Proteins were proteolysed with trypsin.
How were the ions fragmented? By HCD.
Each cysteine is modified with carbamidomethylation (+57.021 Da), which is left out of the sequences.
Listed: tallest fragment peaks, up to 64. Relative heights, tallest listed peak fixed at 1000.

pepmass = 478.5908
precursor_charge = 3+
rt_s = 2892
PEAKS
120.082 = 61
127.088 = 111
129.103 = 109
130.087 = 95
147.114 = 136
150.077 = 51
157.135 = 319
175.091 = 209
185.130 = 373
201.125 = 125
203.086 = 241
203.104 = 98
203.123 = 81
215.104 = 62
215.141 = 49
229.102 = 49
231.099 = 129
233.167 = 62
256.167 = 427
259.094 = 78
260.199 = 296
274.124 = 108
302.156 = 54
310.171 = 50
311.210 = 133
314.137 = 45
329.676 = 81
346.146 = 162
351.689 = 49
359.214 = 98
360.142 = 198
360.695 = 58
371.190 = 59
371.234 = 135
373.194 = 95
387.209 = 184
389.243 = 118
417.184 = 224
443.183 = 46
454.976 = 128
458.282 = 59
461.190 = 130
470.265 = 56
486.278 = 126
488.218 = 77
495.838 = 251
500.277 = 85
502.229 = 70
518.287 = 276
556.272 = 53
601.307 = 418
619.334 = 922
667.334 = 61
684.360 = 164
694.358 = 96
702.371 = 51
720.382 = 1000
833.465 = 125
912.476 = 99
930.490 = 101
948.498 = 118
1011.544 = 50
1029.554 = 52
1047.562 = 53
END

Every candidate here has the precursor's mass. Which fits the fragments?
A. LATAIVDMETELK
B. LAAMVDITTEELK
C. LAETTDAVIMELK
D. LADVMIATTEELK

Option B, LAAMVDITTEELK. Matched fragment ions of the b and y series: 6 for A, 16 for B, 4 for C and 9 for D.

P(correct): 99%
Fragment assignments: 147.114 y1 | 260.199 y2 | 389.243 y3 | 518.287 y4 | 619.334 y5 | 310.171 y5(2+) | 720.382 y6 | 360.695 y6(2+) | 833.465 y7 | 948.498 y8 | 1047.562 y9 | 185.130 b2 | 256.167 b3 | 387.209 b4 | 486.278 b5 | 601.307 b6 | 129.103 y1-H2O | 130.087 y1-NH3 | 371.234 y3-H2O | 500.277 y4-H2O | 702.371 y6-H2O | 351.689 y6-H2O(2+) | 930.490 y8-H2O | 1029.554 y9-H2O | 157.135 a2 | 359.214 a4 | 458.282 a5 | 175.091 internal-AM-CO | 203.086 internal-AM | 203.104 internal-TT | 215.104 internal-VD | 215.141 internal-IT | 231.099 internal-TE | 259.094 internal-EE | 274.124 internal-AAM | 302.156 internal-AMV | 346.146 internal-MVD | 360.142 internal-TEE | 373.194 internal-AAMV | 417.184 internal-AMVD | 461.190 internal-TTEE